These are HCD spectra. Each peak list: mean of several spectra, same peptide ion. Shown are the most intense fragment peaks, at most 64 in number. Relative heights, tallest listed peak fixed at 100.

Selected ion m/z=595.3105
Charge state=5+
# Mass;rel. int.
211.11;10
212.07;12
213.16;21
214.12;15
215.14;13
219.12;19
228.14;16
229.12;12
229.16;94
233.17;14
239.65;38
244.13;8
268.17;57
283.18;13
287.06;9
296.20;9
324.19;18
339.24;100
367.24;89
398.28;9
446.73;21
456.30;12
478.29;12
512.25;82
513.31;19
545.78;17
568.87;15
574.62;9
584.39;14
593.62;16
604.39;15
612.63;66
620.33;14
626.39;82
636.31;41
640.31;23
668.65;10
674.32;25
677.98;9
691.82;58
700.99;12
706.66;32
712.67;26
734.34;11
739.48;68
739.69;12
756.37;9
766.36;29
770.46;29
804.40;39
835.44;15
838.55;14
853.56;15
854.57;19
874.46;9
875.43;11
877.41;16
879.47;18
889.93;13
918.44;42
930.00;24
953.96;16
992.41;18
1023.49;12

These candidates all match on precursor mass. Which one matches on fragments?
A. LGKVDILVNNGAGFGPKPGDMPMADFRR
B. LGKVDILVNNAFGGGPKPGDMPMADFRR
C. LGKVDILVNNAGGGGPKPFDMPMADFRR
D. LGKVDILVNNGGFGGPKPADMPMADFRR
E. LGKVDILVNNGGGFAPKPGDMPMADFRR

LGKVDILVNNAGGGGPKPFDMPMADFRR, choice C. In terms of matched b and y ions, the counts are 16 for A, 15 for B, 19 for C, 14 for D and 13 for E.

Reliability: secure
Peak annotations: 213.16 int. LV, 214.12 int. VN, 229.12 int. DI, 239.65 y3^2, 283.18 int. GPK, 398.28 b4, 446.73 y7^2, 478.29 y3, 512.25 y8^2, 574.62 y15^3, 593.62 y16^3, 612.63 y17^3, 626.39 b6, 636.31 y18^3, 674.32 y19^3, 691.82 y11^2, 739.48 b7, 804.40 y13^2, 838.55 b8, 875.43 y7-NH3, 889.93 y16^2, 918.44 y17^2, 953.96 y18^2, 1023.49 y8